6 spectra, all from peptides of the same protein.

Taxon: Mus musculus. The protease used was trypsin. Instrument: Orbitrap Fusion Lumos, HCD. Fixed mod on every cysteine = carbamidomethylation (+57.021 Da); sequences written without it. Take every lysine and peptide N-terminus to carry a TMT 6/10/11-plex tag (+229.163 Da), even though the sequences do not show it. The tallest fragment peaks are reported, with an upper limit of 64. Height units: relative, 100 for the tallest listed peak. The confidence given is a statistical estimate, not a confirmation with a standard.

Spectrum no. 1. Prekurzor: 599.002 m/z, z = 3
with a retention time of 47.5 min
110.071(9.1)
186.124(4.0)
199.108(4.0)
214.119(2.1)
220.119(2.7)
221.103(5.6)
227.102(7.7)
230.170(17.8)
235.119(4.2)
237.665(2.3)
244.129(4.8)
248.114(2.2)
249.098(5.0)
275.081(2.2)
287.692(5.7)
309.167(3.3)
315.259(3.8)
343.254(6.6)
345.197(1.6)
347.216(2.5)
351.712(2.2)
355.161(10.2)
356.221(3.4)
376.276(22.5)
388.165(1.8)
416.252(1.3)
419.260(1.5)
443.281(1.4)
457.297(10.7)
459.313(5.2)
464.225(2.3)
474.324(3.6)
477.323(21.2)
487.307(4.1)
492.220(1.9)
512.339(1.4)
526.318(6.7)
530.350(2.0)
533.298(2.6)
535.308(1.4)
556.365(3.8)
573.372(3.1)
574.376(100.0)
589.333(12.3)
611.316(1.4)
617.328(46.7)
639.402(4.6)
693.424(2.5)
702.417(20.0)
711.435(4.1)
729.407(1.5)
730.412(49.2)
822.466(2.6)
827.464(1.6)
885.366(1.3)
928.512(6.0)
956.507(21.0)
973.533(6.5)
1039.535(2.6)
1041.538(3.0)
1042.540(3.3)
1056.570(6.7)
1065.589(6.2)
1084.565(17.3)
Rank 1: INCIPEQHPTK (very strong)
Peaks accounted for:
- y1, 376.276
- y2, 477.323
- y3, 574.376
- y3^2, 287.692
- y4, 711.435
- y4^2, 356.221
- y7, 1065.589
- y7^2, 533.298
- b1, 343.254
- b2, 457.297
- b3, 617.328
- b4, 730.412
- b5, 827.464
- b6, 956.507
- b7, 1084.565
- b8^2, 611.316
- y2-H2O, 459.313
- y3-H2O, 556.365
- y4-H2O, 693.424
- y4-H2O^2, 347.216
- y5-NH3, 822.466
- a1, 315.259
- a3, 589.333
- a4, 702.417
- a6, 928.512
- a7, 1056.570
- internal PT, 199.108
- internal PE, 227.102
- internal HP, 235.119
- internal NC, 275.081
- internal PEQ, 355.161
- internal NCI, 388.165
- internal QHPT, 464.225
- internal PEQH, 492.220
- immonium H, 110.071
- tag ion, 230.170

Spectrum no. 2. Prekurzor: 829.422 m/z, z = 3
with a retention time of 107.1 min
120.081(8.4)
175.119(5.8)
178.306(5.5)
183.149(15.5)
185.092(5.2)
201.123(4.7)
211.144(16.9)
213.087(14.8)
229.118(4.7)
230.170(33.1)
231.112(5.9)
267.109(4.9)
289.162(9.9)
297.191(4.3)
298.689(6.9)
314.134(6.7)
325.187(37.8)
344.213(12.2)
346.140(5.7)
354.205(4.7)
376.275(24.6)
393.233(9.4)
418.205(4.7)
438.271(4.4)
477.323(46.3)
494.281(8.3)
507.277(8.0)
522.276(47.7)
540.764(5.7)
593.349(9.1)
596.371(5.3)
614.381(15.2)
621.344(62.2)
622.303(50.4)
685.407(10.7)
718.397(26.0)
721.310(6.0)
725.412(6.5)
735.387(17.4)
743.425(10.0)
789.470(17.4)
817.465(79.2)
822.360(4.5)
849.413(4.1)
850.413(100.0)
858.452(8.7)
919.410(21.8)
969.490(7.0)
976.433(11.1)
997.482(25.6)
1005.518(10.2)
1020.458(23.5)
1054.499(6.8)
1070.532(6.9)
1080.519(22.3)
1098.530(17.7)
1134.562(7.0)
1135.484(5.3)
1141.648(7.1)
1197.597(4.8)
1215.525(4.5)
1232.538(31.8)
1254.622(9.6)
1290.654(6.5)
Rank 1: YEVPVPLNIPDTPTSSEENR (very strong)
Peaks accounted for:
- y1, 175.119
- y2, 289.162
- y3, 418.205
- y6, 721.310
- y7, 822.360
- y8, 919.410
- y9, 1020.458
- y10, 1135.484
- y11, 1232.538
- b1, 393.233
- b2, 522.276
- b3, 621.344
- b4, 718.397
- b5, 817.465
- b8, 1141.648
- a2, 494.281
- a3, 593.349
- a5, 789.470
- internal PDT, 314.134
- internal PLN, 325.187
- internal PLNI, 438.271
- tag ion, 230.170
Further peaks fit a co-eluting peptide: NYDLDFTVGVEFDEHTK (3+, m/z 829.75): y1 376.275, y2 477.323, b2 507.277, y3 614.381, b3 622.303, b4 735.387, y4 743.425, b5 850.413, y5 858.452, b6 997.482, y6 1005.518, b7 1098.530, y7 1134.562, b8 1197.597, b9 1254.622, y9 1290.654

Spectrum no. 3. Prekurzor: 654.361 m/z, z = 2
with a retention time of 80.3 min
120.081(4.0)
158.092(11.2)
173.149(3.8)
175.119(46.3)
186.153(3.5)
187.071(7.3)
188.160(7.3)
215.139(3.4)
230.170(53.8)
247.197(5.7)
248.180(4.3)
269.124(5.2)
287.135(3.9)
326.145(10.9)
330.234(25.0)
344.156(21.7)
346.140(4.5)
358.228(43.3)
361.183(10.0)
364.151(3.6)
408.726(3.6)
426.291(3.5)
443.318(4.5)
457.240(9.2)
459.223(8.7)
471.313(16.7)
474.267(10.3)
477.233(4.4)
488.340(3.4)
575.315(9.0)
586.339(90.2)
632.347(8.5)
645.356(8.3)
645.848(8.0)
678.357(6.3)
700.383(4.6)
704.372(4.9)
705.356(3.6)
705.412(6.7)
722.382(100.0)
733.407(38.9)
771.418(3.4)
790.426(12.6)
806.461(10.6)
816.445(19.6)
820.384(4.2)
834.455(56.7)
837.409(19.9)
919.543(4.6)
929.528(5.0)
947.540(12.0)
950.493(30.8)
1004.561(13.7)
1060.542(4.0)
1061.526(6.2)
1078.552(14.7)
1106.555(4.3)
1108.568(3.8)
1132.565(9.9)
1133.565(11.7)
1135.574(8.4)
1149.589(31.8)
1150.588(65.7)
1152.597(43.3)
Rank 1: QLDFTIGER (very strong)
Peaks accounted for:
- y1, 175.119
- y3, 361.183
- y4, 474.267
- y5, 575.315
- y6, 722.382
- y7, 837.409
- y8, 950.493
- b1, 358.228
- b2, 471.313
- b3, 586.339
- b4, 733.407
- b5, 834.455
- b6, 947.540
- b7, 1004.561
- y1-NH3, 158.092
- y2-NH3, 287.135
- y3-NH3, 344.156
- y4-NH3, 457.240
- y6-H2O, 704.372
- y6-NH3, 705.356
- y7-NH3, 820.384
- b5-H2O, 816.445
- b6-H2O, 929.528
- a1, 330.234
- a2, 443.318
- a4, 705.412
- a5, 806.461
- a6, 919.543
- prec-H2O^2, 645.356
- prec-NH3^2, 645.848
- internal GE, 187.071
- internal TI, 215.139
- internal DFT-H2O, 346.140
- internal DFT, 364.151
- internal LDFT, 477.233
- immonium F, 120.081
- tag ion, 230.170

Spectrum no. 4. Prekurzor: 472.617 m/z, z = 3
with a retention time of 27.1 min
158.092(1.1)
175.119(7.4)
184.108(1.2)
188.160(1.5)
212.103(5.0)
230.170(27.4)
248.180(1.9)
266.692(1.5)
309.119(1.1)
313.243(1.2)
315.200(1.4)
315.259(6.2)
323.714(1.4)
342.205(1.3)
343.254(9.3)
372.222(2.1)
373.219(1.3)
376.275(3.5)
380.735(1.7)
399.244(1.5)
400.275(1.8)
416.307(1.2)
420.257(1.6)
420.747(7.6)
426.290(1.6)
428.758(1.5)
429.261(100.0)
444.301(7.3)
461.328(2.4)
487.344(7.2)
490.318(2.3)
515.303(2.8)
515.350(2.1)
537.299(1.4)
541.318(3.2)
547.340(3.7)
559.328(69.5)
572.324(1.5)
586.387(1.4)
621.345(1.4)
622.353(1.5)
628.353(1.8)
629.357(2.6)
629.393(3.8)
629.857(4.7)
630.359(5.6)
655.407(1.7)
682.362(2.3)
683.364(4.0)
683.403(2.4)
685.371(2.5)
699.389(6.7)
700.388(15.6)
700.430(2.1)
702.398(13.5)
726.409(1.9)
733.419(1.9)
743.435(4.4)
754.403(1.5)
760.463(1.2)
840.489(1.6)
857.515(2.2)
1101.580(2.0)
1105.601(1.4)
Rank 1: LTDPNNKR (very strong)
Peaks accounted for:
- y1, 175.119
- y2^2, 266.692
- y3^2, 323.714
- y4, 760.463
- y4^2, 380.735
- y5, 857.515
- y5^2, 429.261
- y7^2, 537.299
- b1, 343.254
- b2, 444.301
- b3, 559.328
- y1-NH3, 158.092
- y2-NH3, 515.350
- y3-NH3, 629.393
- y3-NH3^2, 315.200
- y4-NH3, 743.435
- y4-NH3^2, 372.222
- y5-NH3, 840.489
- y5-NH3^2, 420.747
- b2-H2O, 426.290
- b3-H2O, 541.318
- a1, 315.259
- a2, 416.307
- internal PN-CO, 184.108
- internal PN, 212.103
- internal PNNK, 683.403
- tag ion, 230.170

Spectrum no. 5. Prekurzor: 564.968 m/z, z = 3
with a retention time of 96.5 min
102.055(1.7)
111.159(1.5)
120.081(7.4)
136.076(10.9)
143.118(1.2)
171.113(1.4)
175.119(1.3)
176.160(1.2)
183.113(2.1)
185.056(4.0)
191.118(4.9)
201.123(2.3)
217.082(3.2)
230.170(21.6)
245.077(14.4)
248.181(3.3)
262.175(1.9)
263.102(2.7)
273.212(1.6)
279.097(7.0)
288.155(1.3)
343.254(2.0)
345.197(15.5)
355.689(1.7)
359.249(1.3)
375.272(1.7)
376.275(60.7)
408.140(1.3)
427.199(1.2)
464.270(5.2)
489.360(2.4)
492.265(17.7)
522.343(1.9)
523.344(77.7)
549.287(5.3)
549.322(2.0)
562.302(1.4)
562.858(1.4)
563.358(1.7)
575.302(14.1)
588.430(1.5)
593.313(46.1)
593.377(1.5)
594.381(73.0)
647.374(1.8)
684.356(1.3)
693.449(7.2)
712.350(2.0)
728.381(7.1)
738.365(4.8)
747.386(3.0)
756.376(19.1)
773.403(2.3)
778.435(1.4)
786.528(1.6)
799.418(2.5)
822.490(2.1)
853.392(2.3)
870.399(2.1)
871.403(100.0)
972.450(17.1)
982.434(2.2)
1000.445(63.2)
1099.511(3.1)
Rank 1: DFTYDEVAFK (very strong)
Peaks accounted for:
- y1, 376.275
- y2, 523.344
- y2^2, 262.175
- y3, 594.381
- y4, 693.449
- y5, 822.490
- b1, 345.197
- b2, 492.265
- b3, 593.313
- b4, 756.376
- b5, 871.403
- b6, 1000.445
- b7, 1099.511
- y1-NH3, 359.249
- b3-H2O, 575.302
- b4-H2O, 738.365
- b5-H2O, 853.392
- b6-H2O, 982.434
- a2, 464.270
- a4, 728.381
- a6, 972.450
- internal VA-CO, 143.118
- internal VA, 171.113
- internal DE-CO, 217.082
- internal DE, 245.077
- internal YD, 279.097
- internal YDE, 408.140
- immonium E, 102.055
- immonium F, 120.081
- immonium Y, 136.076
- tag ion, 230.170

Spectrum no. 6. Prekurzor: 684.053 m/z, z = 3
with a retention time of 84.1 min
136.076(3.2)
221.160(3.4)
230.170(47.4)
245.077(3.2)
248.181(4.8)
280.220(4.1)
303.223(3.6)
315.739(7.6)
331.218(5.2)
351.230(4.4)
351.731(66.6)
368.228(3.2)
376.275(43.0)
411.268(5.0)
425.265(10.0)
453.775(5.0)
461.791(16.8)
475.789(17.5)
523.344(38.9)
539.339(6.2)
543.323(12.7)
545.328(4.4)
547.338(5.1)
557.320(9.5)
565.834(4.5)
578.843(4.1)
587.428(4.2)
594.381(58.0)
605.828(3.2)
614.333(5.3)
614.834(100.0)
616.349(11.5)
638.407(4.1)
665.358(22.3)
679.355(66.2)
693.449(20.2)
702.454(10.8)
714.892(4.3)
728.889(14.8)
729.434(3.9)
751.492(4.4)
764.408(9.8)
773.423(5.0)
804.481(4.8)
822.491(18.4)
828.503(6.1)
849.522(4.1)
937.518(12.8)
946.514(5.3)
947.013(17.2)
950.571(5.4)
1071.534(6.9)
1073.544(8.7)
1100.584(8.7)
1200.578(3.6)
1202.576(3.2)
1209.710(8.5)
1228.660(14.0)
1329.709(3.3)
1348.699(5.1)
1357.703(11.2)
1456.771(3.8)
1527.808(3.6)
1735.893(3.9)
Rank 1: KDFTYDEVAFK (very strong)
Peaks accounted for:
- y1, 376.275
- y2, 523.344
- y3, 594.381
- y4, 693.449
- y5, 822.491
- y6, 937.518
- y7, 1100.584
- y9, 1348.699
- b1, 587.428
- b2, 702.454
- b2^2, 351.731
- b3, 849.522
- b3^2, 425.265
- b4, 950.571
- b4^2, 475.789
- b5^2, 557.320
- b6, 1228.660
- b6^2, 614.834
- b7, 1357.703
- b7^2, 679.355
- b8, 1456.771
- b8^2, 728.889
- b9, 1527.808
- b9^2, 764.408
- y5-H2O, 804.481
- b6-H2O^2, 605.828
- a7, 1329.709
- internal DE, 245.077
- immonium Y, 136.076
- tag ion, 230.170

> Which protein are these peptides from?
Sucrase-isomaltase, intestinal (Sis, F8VQM5).